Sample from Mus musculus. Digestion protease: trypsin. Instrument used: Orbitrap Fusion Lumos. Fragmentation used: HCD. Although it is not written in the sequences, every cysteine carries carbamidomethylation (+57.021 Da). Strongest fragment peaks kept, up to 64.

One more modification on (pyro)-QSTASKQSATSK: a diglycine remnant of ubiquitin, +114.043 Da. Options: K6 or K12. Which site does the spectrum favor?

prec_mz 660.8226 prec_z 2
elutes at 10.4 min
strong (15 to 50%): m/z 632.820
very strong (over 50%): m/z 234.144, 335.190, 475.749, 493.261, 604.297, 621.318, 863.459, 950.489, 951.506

y2 at 234.144, y5 at 493.261 and y6 at 621.318 can be explained by K6 but not by K12. Assigned site K6: (pyro)-QSTASK(gg)QSATSK.

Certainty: 0.99
Explained peaks: 234.144 [y2], 335.190 [y3], 493.261 [y5], 621.318 [y6], 863.459 [y7], 950.489 [y8], 475.749 [y8^2+], 604.297 [y6-NH3]